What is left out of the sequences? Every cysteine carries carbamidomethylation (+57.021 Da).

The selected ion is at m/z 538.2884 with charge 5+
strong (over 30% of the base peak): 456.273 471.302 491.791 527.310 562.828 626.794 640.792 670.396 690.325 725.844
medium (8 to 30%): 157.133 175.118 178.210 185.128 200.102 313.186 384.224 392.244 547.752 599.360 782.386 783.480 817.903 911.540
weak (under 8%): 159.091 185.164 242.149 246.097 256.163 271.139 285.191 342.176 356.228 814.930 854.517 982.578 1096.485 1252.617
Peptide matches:
#1 ALSHFGEHSAGWVALAAAGALAQPAKR	99%
Modifications: none | Precursor mass error: -1.3 ppm | Bond coverage: 15 of 26 | Protein match: Decaprenylphosphoryl-5-phosphoribose phosphatase (MSMEG_6402, A0R627) | Species: Mycolicibacterium smegmatis | Neutral mass: 2686.406 Da
Peaks accounted for:
b_14 2+ 725.844
b_13 2+ 690.325
y_10 2+ 491.791
b_12 2+ 640.792
y_9 2+ 456.273
y_11 2+ 527.310
y_12 2+ 562.828
y_4 471.302
y_6 670.396
y_5 599.360
b_15 2+ 782.386
b_11 2+ 547.752
y_7 2+ 392.244
y_7 783.480
b_16 2+ 817.903
b_2 185.128
y_9 911.540
a_2 157.133
AQ internal 200.102
LAQ internal 313.186
y_1 175.118
ALAQ internal 384.224
y_8 854.517
AAAG internal 271.139
GAL internal 242.149
W immonium 159.091
y_10 982.578
ALA internal 256.163

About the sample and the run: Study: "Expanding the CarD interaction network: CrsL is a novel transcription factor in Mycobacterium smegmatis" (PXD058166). In terms of species, the sample is from Mycolicibacterium smegmatis. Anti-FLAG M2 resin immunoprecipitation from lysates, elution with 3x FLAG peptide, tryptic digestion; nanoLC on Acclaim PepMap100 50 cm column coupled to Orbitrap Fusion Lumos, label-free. Conditions of this sample: material: cells; genotype: ApeB-FLAG; treatment: anhydrotetracycline induction; dose: 10 ng/mL anhydrotetracycline; time: stationary phase (24 h); medium: Middlebrook 7H9 with 0.2% glycerol and 0.05% Tween 80; extract: anti-FLAG immunoprecipitation eluate. Peptides were produced with trypsin as the protease. Instrument and fragmentation method: Orbitrap Fusion Lumos, HCD.